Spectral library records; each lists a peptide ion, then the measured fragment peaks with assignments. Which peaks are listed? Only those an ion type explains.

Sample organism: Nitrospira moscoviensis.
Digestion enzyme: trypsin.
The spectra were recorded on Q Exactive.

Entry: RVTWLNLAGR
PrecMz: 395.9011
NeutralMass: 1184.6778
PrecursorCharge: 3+
masses: [86.097, 87.056, 112.088, 129.067, 157.108, 158.093, 159.092, 175.120, 183.114, 200.140, 201.124, 215.115, 228.135, 232.141, 256.178, 303.178, 357.224, 416.264, 513.278, 515.312, 530.306, 543.304, 626.360, 628.391, 656.387, 770.428]
heights: [100, 6, 9, 3, 4, 10, 17, 19, 4, 7, 9, 8, 7, 13, 6, 26, 8, 12, 13, 13, 17, 19, 4, 6, 4, 7]
assignment: ["imm(L/I)", "imm(N)", "imm(R-NH3)", "int. AG", "y1-H2O", "y1-NH3", "imm(W)", "y1", "int. VT-H2O", "int. LN-CO", "int. VT", "y2-NH3", "int. LN", "y2", "b2", "y3", "b3", "y4", "y5-NH3", "a4", "y5", "b4", "y6-NH3", "a5", "b5", "b6"]
Estimated probability: 0.99

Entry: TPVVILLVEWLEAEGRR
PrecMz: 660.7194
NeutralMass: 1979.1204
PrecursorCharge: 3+
masses: [159.092, 169.134, 171.113, 171.149, 175.120, 181.097, 185.165, 197.129, 199.108, 199.144, 199.181, 201.087, 201.124, 213.160, 215.139, 227.176, 229.117, 243.134, 280.166, 296.197, 298.176, 312.229, 314.172, 326.245, 340.261, 369.249, 388.243, 397.247, 409.279, 425.314, 439.329, 508.770, 571.301, 588.320, 622.828, 679.367, 700.344, 717.369, 735.910, 792.450, 813.429, 841.986, 891.519, 999.507, 1016.533, 1128.538, 1145.563, 1227.613, 1228.615, 1340.701]
heights: [27, 88, 83, 20, 67, 11, 32, 81, 100, 27, 31, 9, 10, 46, 10, 50, 11, 28, 20, 40, 80, 17, 16, 32, 17, 15, 23, 31, 11, 15, 11, 15, 9, 22, 16, 32, 10, 9, 54, 77, 16, 75, 49, 18, 14, 24, 11, 10, 10, 10]
assignment: ["imm(W)", "int. PV-CO", "a2", "int. VV-CO", "y1", "b2-H2O", "int. VI-CO", "int. PV", "b2", "int. VV", "int. IL-CO", "int. EA", "int. VE-CO", "int. VI", "int. LE-CO", "int. IL", "int. VE", "int. LE", "b3-H2O", "int. PVV", "b3", "int. VVI", "int. LEA", "int. VIL", "int. ILL", "a4", "y3", "b4", "int. PVVI", "int. VVIL", "int. VILL", "y8²⁺", "y5-NH3", "y5", "y10²⁺", "y11²⁺", "y6-NH3", "y6", "y12²⁺", "y13²⁺", "y7-NH3", "y14²⁺", "y15²⁺", "y8-NH3", "y8", "y9-NH3", "y9", "y10-NH3", "y10-NH3 M+1", "y11-NH3"]
Estimated probability: 0.99

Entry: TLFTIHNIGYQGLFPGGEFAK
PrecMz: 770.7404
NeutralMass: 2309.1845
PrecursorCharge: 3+
masses: [171.113, 186.088, 187.145, 191.118, 197.129, 200.140, 212.103, 215.140, 218.151, 219.113, 244.094, 252.110, 277.120, 292.131, 341.146, 348.156, 353.182, 365.224, 488.213, 551.286, 559.249, 608.306, 705.358, 827.443, 852.426, 940.536, 965.509, 997.550, 1022.530, 1132.576, 1160.614, 1345.689, 1346.691]
heights: [6, 7, 92, 30, 6, 6, 9, 29, 8, 40, 6, 8, 7, 6, 26, 25, 20, 14, 15, 9, 13, 19, 100, 12, 31, 8, 7, 16, 16, 7, 7, 9, 10]
assignment: ["int. IG", "int. QG", "a2", "int. FA-CO", "b2-H2O", "y2-H2O", "int. PGG", "b2", "y2", "int. FA", "int. GGE", "int. HN", "int. EF", "int. YQ", "int. PGGE", "int. EFA", "y7²⁺", "y3", "int. PGGEF", "y5", "int. PGGEFA", "y6", "y7", "b7", "y8", "b8", "y9", "b9", "y10", "y11-H2O", "b10", "b12", "b12 M+1"]
Estimated probability: 0.99

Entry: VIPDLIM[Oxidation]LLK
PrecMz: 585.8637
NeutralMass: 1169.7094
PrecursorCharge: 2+
masses: [84.082, 86.097, 129.103, 130.087, 147.113, 183.150, 185.092, 185.165, 199.182, 211.145, 213.087, 213.160, 227.176, 229.119, 260.197, 261.126, 326.171, 374.210, 439.254, 447.788, 456.319, 479.785, 520.316, 633.398, 682.485, 699.377, 746.488, 861.515, 894.562, 958.555]
heights: [11, 100, 21, 6, 12, 6, 10, 45, 4, 4, 14, 9, 3, 3, 4, 4, 10, 4, 4, 2, 3, 5, 4, 4, 5, 6, 7, 6, 7, 5]
assignment: ["imm(K-NH3)", "imm(L/I)", "y1-H2O", "y1-NH3", "y1", "int. IP-CO", "int. PD-CO", "a2", "int. LI-CO", "int. IP", "int. PD", "b2", "int. LI", "int. DL", "y2", "int. IM[Oxidation]", "int. IPD", "int. LIM[Oxidation]", "int. IPDL", "y8-CH4SO²⁺", "y4-CH4SO", "y8²⁺", "y4", "y5", "y6-CH4SO", "int. PDLIM[Oxidation]L", "y6", "y7", "y8-CH4SO", "y8"]
Estimated probability: 0.99

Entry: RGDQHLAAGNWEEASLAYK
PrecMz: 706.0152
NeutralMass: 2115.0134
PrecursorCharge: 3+
masses: [147.113, 157.134, 159.092, 173.129, 185.129, 201.124, 297.642, 310.176, 329.157, 354.183, 381.216, 389.701, 425.223, 453.732, 457.217, 494.302, 510.756, 566.282, 581.335, 594.275, 652.373, 778.403, 781.414, 878.461, 906.457, 910.455, 1020.501, 1267.592, 1338.639, 1409.668]
heights: [54, 9, 44, 28, 9, 25, 68, 31, 49, 43, 26, 28, 10, 14, 62, 10, 11, 17, 12, 100, 14, 13, 13, 9, 11, 24, 22, 10, 11, 10]
assignment: ["y1", "int. LA-CO", "imm(W)", "int. SL-CO", "int. LA", "int. SL", "b5²⁺", "y2", "b3", "b6²⁺", "y3", "b7²⁺", "b8²⁺", "b9²⁺", "b4", "y4", "b10²⁺", "a5", "y5", "b5", "y6", "b7", "y7", "a9", "b9", "y8", "b10", "y11", "y12", "y13"]
Estimated probability: 0.99